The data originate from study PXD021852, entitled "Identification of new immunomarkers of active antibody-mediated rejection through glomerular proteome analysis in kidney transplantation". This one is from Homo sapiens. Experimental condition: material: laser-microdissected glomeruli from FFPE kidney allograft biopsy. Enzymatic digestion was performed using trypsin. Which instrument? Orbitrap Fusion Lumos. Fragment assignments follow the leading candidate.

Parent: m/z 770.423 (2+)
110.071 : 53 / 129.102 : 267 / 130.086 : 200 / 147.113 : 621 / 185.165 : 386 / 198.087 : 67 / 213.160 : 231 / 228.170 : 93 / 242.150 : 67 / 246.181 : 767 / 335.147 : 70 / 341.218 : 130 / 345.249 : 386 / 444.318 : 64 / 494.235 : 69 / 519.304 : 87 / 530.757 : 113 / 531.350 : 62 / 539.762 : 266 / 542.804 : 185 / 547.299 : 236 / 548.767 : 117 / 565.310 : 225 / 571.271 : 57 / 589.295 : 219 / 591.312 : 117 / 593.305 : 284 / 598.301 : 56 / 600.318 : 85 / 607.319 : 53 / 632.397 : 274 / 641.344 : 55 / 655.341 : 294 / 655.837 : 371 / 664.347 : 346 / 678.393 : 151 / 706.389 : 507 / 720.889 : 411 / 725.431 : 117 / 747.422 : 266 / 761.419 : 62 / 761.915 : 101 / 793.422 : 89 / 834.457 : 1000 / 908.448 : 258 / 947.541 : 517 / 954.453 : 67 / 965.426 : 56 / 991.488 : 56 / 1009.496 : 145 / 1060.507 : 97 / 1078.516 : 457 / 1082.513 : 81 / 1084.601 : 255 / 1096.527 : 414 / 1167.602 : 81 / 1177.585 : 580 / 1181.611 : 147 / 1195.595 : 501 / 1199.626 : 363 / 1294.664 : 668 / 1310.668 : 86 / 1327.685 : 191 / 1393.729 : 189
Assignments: H immonium at 110.07 | y1-H2O+ at 129.10 | y1-NH3+ at 130.09 | y1+ at 147.11 | a2+ at 185.17 | b2+ at 213.16 | y2-H2O+ at 228.17 | internal-LQ at 242.15 | y2+ at 246.18 | b3+ at 341.22 | y3+ at 345.25 | y4+ at 444.32 | internal-LQS(fo)H at 494.24 | y5+ at 531.35 | b10-H2O++ at 539.76 | y10++ at 542.80 | b10++ at 548.77 | a5+ at 565.31 | b11-H2O++ at 589.30 | y11-H2O++ at 591.31 | b5+ at 593.31 | b11++ at 598.30 | y11++ at 600.32 | y6+ at 632.40 | y12-H2O++ at 655.34 | y12-NH3++ at 655.84 | y12++ at 664.35 | a6+ at 678.39 | b6+ at 706.39 | y13++ at 720.89 | y7+ at 747.42 | parent-H2O++ at 761.42 | parent-NH3++ at 761.92 | b7+ at 793.42 | y8+ at 834.46 | b8+ at 908.45 | y9+ at 947.54 | b9-H2O+ at 991.49 | b9+ at 1009.50 | b10-H2O+ at 1078.52 | y10+ at 1084.60 | b10+ at 1096.53 | a11+ at 1167.60 | b11-H2O+ at 1177.59 | y11-H2O+ at 1181.61 | b11+ at 1195.60 | y11+ at 1199.63 | b12+ at 1294.66 | y12-NH3+ at 1310.67 | y12+ at 1327.69 | b13+ at 1393.73
Interpretation: VLQS(fo)HISDTSVVVK (confidence 90%)
Share of listed intensity explained: 92%
Cleavages seen: 13 of 13
Neutral mass: 1538.831 Da